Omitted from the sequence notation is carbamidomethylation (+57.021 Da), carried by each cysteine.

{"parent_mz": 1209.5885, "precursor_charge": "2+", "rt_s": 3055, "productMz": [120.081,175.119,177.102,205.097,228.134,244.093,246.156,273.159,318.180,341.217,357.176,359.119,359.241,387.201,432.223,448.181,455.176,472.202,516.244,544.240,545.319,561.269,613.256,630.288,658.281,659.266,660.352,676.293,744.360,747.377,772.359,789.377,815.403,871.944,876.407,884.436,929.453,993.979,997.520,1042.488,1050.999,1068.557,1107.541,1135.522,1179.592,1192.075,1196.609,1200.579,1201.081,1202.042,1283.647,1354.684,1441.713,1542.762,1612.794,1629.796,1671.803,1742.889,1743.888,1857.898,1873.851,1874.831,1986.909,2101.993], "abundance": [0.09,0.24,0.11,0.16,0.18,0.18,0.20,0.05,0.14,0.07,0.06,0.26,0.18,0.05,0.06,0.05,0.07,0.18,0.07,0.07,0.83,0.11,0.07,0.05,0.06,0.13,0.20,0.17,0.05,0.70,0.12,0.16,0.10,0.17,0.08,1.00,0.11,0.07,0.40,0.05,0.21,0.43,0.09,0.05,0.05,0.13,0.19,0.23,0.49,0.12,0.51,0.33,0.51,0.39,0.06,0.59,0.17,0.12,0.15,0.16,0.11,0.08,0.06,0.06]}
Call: [+43.0058]-FINEDLSTTASQALHSDWLAR (0.90) / [+43.0058]-FINEDLTSTASQALHSDWLAR (0.10)
The peaks leave doubt about the order of one residue pair.
Mods: carbamylation on the N-terminus; Molecular formula: C105H160N30O36; Protein: N(4)-(beta-N-acetylglucosaminyl)-L-asparaginase (AGA, P20933); Organism: Homo sapiens; Precursor neutral mass: 2417.162 Da; Residues the ladder does not order: F1-T9
Peaks accounted for, taking the likeliest candidate: 884.44 y7+ | 545.32 y4+ | 747.38 y6+ | 1283.65 y11+ | 1201.08 precursor-NH3++ | 1068.56 y9+ | 997.52 y8+ | 1354.68 y12+ | 359.12 int NED | 175.12 y1+ | 1200.58 precursor-H2O++ | 660.35 y5+ | 246.16 y2+ | 1196.61 y10+ | 472.20 int INED | 228.13 int IN | 244.09 int NE | 359.24 y3+ | 1671.80 b15+ | 1873.85 b17+ | 120.08 F immonium | 357.18 int INE | 1179.59 y10-NH3+ | 1135.52 b10+

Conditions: Origin (species): Homo sapiens. Precursor fragmentation: HCD.